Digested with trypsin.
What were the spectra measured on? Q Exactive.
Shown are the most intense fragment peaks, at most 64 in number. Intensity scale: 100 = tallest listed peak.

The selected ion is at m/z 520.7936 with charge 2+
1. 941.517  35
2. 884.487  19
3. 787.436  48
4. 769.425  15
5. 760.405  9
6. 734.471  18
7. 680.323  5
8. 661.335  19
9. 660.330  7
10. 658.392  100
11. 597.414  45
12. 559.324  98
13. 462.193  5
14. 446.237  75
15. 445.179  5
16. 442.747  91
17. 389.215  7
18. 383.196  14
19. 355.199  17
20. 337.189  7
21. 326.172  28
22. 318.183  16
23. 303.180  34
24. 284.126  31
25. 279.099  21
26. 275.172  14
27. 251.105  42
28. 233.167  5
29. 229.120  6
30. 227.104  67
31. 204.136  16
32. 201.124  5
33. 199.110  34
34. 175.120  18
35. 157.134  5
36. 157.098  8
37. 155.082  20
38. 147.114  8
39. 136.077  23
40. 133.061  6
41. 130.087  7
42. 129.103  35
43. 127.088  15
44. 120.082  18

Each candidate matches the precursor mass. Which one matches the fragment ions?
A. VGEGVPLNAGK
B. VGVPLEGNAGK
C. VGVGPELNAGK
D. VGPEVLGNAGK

Selected: D, VGPEVLGNAGK. For the b and y ions, the match counts are 8 for A, 9 for B, 8 for C and 13 for D.

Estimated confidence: confident, 99%
Identified fragments:
y1	147.11
y2	204.14
y3	275.17
y4	389.22
y5	446.24
y6	559.32
y7	658.39
y8	787.44
y9	884.49
y9++	442.75
y10	941.52
b2	157.10
b4	383.20
y1-NH3	130.09
y8-H2O	769.43
a2	129.10
a4	355.20
internal GP-CO	127.09
internal GP	155.08
internal PE-CO	199.11
internal EV-CO	201.12
internal PE	227.10
internal EV	229.12
internal GPE	284.13
internal PEV	326.17